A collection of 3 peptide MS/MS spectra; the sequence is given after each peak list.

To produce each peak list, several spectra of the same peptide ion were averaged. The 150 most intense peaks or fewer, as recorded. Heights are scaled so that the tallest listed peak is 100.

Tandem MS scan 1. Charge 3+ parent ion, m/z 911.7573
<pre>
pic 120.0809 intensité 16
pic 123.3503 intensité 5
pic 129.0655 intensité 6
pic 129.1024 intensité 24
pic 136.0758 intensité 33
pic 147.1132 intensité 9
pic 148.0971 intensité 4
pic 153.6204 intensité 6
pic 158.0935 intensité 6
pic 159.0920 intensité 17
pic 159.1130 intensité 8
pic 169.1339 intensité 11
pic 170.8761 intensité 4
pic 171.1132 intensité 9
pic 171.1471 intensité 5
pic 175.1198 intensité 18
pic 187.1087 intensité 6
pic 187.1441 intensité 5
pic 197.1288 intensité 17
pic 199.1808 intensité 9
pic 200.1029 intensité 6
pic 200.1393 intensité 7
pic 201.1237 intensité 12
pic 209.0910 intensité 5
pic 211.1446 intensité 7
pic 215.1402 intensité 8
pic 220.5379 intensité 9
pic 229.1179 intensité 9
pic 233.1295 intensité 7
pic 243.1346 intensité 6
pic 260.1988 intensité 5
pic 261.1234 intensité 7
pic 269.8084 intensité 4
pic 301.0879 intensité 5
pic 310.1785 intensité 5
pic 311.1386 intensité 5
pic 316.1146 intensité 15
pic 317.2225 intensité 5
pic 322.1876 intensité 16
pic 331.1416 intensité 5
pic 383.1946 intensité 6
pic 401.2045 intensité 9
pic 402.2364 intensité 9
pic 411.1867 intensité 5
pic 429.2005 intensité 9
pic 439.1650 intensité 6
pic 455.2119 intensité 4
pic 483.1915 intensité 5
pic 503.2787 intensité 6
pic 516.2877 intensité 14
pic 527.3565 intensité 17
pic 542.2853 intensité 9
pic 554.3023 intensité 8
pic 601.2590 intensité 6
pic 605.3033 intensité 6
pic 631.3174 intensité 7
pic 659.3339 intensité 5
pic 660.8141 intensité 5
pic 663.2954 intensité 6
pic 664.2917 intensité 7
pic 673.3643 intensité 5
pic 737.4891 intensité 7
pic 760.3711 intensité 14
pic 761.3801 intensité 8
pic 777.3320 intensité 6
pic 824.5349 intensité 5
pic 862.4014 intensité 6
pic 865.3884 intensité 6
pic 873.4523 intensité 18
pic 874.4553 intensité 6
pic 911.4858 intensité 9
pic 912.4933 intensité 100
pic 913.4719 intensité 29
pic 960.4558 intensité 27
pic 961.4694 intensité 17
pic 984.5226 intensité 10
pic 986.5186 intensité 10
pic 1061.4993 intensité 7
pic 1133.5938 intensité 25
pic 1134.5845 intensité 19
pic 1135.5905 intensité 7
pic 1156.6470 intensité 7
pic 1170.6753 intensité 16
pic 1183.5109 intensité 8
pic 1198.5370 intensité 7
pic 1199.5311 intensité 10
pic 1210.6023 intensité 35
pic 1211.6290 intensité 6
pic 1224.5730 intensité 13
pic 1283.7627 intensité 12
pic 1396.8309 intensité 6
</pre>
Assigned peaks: 136.0758 [imm(Y)] | 873.4523 [y8] | 175.1198 [y1] | 120.0809 [imm(F)] | 316.1146 [internal EGE] | 516.2877 [y5] | 760.3711 [y7] | 986.5186 [y9] | 402.2364 [y3] | 761.3801 [y7 13C] | 1183.5109 [b11] | 631.3174 [y6] | 1156.6470 [y11] | 865.3884 [b8-18] | 158.0935 [y1-17] | 874.4553 [y8 13C] | 331.1416 [internal C[Carbamidomethyl]GL]
Ranking:
1. HPEGEFSVDQGYAC[Carbamidomethyl]GLLLEN[Deamidated]GGNLR [probable, 90%]
Chemical formula: C117H177N33O41S; Monoisotopic mass: 2732.2500 Da; Bond coverage: 9 of 24

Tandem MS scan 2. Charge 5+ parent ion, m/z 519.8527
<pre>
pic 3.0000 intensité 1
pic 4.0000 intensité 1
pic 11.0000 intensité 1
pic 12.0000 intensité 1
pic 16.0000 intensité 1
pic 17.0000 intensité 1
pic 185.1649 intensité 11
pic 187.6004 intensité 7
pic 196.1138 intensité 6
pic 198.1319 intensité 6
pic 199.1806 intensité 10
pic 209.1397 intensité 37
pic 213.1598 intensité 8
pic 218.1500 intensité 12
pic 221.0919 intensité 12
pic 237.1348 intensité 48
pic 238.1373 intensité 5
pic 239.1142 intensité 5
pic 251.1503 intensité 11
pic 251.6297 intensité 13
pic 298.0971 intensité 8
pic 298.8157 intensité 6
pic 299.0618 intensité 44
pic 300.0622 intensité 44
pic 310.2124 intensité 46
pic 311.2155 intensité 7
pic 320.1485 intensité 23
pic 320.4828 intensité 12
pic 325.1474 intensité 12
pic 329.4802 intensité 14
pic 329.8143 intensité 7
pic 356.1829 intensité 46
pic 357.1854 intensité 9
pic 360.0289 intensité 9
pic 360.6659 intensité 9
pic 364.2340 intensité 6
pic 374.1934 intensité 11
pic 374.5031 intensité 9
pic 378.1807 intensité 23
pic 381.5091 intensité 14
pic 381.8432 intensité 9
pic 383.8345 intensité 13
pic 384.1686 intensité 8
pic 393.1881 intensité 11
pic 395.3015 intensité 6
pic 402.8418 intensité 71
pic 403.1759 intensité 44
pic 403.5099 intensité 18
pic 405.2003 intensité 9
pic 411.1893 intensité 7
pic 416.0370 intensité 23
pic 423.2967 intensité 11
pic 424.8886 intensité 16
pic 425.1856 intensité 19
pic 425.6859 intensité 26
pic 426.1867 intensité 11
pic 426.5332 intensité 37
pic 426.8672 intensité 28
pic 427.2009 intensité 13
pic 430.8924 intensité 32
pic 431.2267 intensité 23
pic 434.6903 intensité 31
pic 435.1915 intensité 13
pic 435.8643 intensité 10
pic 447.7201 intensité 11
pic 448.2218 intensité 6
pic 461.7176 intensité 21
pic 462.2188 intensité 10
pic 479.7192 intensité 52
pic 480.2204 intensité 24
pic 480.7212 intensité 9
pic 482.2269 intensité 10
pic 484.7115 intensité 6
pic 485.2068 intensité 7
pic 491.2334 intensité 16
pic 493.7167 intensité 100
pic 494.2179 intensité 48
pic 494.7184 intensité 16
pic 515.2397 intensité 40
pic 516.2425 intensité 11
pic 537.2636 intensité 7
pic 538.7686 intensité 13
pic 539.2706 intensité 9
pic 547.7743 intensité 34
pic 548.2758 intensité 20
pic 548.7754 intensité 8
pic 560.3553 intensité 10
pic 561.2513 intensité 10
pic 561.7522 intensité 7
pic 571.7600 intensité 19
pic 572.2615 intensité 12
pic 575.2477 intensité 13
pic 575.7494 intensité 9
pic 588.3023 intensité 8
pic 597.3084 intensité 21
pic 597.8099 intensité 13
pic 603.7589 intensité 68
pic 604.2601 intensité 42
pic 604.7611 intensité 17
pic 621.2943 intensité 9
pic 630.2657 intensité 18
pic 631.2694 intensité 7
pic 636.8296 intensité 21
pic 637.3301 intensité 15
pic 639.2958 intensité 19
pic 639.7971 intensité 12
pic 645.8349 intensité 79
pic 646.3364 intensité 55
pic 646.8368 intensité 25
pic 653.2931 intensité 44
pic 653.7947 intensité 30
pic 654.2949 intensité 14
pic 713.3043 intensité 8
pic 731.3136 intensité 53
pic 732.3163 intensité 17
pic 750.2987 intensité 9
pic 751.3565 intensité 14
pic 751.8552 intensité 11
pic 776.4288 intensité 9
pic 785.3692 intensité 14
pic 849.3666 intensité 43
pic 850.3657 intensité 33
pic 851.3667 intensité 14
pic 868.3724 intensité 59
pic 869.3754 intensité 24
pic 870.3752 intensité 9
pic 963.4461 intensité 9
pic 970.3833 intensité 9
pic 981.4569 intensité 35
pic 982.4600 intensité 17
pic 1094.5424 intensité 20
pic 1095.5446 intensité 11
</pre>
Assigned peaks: 493.7167 [b8^2] | 645.8349 [y11^2] | 402.8418 [b10^3] | 603.7589 [b10^2] | 868.3724 [y7] | 646.3364 [y11^2 13C] | 731.3136 [y6] | 494.2179 [b8^2 13C] | 237.1348 [b2] | 356.1829 [b3-18] | 310.2124 [internal PVI] | 653.2931 [b11^2] | 403.1759 [b10^3 13C] | 849.3666 [b7] | 604.2601 [b10^2 13C] | 515.2397 [y4] | 209.1397 [a2] | 981.4569 [y8] | 547.7743 [y9^2] | 850.3657 [b7 13C] | 430.8924 [y11^3] | 434.6903 [y7^2] | 653.7947 [b11^2 13C] | 425.6859 [y7-18^2] | 646.8368 [y11^2 13C2] | 869.3754 [y7 13C] | 431.2267 [y11^3 13C] | 378.1807 [y3] | 597.3084 [y10^2] | 636.8296 [y11-18^2] | 548.2758 [y9^2 13C] | 1094.5424 [y9] | 425.1856 [b7^2] | 630.2657 [y5] | 403.5099 [b10^3 13C2] | 604.7611 [b10^2 13C2] | 982.4600 [y8 13C] | 732.3163 [y6 13C] | 494.7184 [b8^2 13C2] | 491.2334 [y8^2] | 637.3301 [y11-18^2 13C] | 751.3565 [b13^2] | 851.3667 [b7 13C2] | 329.4802 [b8^3] | 785.3692 [b7-64] | 654.2949 [b11^2 13C2] | 251.6297 [b4^2] | 575.2477 [b9^2] | 597.8099 [y10^2 13C] | 538.7686 [y9-18^2] | 435.1915 [y7^2 13C] | 383.8345 [b9^3] | 218.1500 [y2] | 221.0919 [internal YG] | 325.1474 [b5^2] | 185.1649 [internal VI-28] | 374.1934 [b3] | 423.2967 [internal PVIL] | 1095.5446 [y9 13C] | 251.1503 [internal LH] | 516.2425 [y4 13C] | 751.8552 [b13^2 13C] | 426.1867 [y7-18^2 13C] | 435.8643 [b11^3] | 482.2269 [y8-18^2] | 560.3553 [internal PVILH] | 360.6659 [b6^2] | 963.4461 [y8-18] | 575.7494 [b9^2 13C] | 870.3752 [y7 13C2] | 539.2706 [y9-18^2 13C] | 357.1854 [b3-18 13C] | 298.0971 [internal HC[Carbamidomethyl]] | 713.3043 [y6-18] | 548.7754 [y9^2 13C2] | 384.1686 [b9^3 13C] | 588.3023 [y10-18^2] | 213.1598 [internal VI] | 311.2155 [internal PVI 13C] | 329.8143 [b8^3 13C] | 485.2068 [b8-18^2 13C] | 187.6004 [b3^2] | 631.2694 [y5 13C] | 484.7115 [b8-18^2] | 364.2340 [internal ILH] | 239.1142 [internal HT] | 238.1373 [b2 13C]
Ranking:
1. HVHQM[Oxidation]AEHYGVPVILHTDHC[Carbamidomethyl]AK [secure, 99%]
Chemical formula: C113H171N35O32S2; Monoisotopic mass: 2594.2271 Da; Bond coverage: 19 of 21

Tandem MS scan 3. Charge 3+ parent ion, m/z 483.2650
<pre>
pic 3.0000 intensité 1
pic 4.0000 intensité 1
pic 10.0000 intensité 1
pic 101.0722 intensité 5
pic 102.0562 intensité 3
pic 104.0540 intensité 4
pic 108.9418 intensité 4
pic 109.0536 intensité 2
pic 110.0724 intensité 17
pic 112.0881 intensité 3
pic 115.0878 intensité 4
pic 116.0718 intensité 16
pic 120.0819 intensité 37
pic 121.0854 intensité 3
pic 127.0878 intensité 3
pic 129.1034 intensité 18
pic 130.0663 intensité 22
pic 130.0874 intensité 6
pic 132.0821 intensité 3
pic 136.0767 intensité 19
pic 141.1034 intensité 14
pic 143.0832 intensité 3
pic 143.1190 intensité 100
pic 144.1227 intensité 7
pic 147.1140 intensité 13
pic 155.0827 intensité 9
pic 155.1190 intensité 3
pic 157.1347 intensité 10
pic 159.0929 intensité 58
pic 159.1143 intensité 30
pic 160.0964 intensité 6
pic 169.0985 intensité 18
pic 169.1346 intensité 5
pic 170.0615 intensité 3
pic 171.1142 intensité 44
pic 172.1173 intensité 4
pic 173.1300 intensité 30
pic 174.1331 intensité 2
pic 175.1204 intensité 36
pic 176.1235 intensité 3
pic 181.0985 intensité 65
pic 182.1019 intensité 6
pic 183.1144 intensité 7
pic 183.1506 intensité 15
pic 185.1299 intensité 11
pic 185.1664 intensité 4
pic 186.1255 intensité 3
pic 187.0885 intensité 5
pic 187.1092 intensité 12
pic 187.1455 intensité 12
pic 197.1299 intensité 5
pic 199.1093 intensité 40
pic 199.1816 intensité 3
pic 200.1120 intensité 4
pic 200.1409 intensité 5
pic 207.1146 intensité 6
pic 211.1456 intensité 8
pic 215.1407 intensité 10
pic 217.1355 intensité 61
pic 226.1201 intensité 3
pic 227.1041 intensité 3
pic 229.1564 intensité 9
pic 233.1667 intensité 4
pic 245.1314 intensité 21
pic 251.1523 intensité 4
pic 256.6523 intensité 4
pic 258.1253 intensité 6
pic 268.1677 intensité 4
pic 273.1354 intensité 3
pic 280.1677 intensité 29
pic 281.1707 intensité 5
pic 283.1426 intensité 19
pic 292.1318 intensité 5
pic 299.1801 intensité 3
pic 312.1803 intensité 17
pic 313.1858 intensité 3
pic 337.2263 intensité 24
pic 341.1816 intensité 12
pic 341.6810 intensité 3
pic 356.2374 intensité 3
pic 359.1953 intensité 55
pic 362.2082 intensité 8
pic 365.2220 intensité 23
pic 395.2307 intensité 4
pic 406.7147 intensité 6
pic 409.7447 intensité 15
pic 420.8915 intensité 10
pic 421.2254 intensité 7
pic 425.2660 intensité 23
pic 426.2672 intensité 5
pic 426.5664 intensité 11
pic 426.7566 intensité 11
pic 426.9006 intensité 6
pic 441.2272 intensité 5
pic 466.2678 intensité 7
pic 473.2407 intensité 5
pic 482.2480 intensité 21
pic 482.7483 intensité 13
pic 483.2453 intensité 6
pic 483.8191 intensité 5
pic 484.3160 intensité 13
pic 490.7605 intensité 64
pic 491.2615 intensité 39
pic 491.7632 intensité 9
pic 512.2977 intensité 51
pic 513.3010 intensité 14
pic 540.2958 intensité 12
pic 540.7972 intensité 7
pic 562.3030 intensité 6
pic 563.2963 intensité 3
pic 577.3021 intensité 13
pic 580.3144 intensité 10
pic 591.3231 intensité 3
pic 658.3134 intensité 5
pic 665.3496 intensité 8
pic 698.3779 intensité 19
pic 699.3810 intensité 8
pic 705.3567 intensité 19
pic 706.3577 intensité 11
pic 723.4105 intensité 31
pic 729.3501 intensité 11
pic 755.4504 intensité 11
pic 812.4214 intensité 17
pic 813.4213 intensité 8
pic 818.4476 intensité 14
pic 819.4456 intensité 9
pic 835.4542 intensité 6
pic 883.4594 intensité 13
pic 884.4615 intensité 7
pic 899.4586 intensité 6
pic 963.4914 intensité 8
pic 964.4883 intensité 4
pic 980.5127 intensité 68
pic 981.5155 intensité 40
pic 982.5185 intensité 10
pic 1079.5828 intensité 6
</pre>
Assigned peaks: 143.1190 [a2] | 980.5127 [y8] | 490.7605 [y8^2] | 159.0929 [imm(W)] | 512.2977 [y4] | 171.1142 [b2] | 981.5155 [y8 13C] | 491.2615 [y8^2 13C] | 175.1204 [y1] | 425.2660 [y3] | 698.3779 [y5] | 283.1426 [internal PAN] | 312.1803 [y2] | 812.4214 [y6] | 110.0724 [imm(H)] | 513.3010 [y4 13C] | 883.4594 [y7] | 540.2958 [y9^2] | 341.1816 [y5-17^2] | 426.5664 [y11^3] | 982.5185 [y8 13C2] | 580.3144 [internal PTVPAN] | 491.7632 [y8^2 13C2] | 699.3810 [y5 13C] | 813.4213 [y6 13C] | 963.4914 [y8-17] | 466.2678 [internal PTVPA] | 540.7972 [y9^2 13C] | 144.1227 [a2 13C] | 884.4615 [y7 13C] | 1079.5828 [y9] | 426.9006 [y11^3 13C] | 406.7147 [y6^2] | 160.0964 [imm(W) 13C] | 426.2672 [y3 13C] | 268.1677 [b3] | 172.1173 [b2 13C] | 256.6523 [y4^2] | 964.4883 [y8-17 13C] | 395.2307 [internal PTVP] | 341.6810 [y5-17^2 13C] | 313.1858 [y2 13C] | 112.0881 [imm(R-17)] | 176.1235 [y1 13C]
Ranking:
1. GLPTVPANWSLHR [secure, 99%]
Chemical formula: C66H102N20O17; Monoisotopic mass: 1446.7732 Da; Bond coverage: 11 of 12

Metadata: The sample was taken from Escherichia coli. Fragmentation = HCD.